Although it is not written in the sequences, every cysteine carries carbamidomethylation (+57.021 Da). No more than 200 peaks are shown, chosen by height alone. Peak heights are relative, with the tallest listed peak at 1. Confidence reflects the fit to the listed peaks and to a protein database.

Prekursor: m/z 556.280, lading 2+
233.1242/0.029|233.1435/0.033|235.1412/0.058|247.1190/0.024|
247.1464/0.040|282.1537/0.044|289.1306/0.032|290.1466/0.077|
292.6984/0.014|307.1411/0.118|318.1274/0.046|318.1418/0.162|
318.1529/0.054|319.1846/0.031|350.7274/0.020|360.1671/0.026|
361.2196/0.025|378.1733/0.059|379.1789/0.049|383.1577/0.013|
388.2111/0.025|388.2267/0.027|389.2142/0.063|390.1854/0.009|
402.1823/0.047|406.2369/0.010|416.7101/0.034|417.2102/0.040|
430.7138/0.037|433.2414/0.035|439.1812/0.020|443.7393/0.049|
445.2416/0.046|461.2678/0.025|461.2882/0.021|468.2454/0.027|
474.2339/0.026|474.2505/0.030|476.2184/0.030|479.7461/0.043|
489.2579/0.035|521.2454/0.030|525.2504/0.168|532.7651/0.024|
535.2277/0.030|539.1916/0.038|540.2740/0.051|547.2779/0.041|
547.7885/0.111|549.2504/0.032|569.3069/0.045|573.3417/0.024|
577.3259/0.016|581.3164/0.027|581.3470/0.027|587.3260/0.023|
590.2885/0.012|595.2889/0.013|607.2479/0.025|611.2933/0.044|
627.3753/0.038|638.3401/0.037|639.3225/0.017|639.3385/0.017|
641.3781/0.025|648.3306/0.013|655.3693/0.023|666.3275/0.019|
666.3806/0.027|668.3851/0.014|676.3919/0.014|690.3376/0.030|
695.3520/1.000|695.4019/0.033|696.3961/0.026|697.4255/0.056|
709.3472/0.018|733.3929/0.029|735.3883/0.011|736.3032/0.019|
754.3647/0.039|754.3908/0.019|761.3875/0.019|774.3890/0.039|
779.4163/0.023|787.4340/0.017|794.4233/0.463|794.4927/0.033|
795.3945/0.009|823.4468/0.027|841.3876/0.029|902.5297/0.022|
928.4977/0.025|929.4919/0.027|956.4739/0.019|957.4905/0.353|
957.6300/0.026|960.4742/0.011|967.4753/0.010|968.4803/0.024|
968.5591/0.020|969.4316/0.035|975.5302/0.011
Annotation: 307.1411 y2, 378.1733 y3, 525.2504 y4, 638.3401 y5, 695.3520 y6, 794.4233 y7, 957.4905 y8, 318.1418 b3, 417.2102 b4, 474.2339 b5, 587.3260 b6, 289.1306 y2-H2O, 360.1671 y3-H2O, 569.3069 b6-H2O, 290.1466 a3, 547.2779 precursor-H2O^2+, 433.2414 int(YVGL), 639.3385 y5 iso1
Best match: GPYVGLFACK, 99%
Mods: only the fixed ones
Calculated mass: 1110.5532 Da
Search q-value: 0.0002
Precursor neutral mass: 1110.545 Da
Peptide ends: one end was not made by the enzyme
Order not fixed by the main ion series: G1-P2, C9-K10

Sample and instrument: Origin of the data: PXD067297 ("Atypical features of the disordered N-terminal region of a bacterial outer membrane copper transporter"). Organism(s): Caulobacter vibrioides NA1000. Conditions of this sample: strain: NA1000; medium: PYE. The sample was digested using trypsin. Instrument: timsTOF Pro.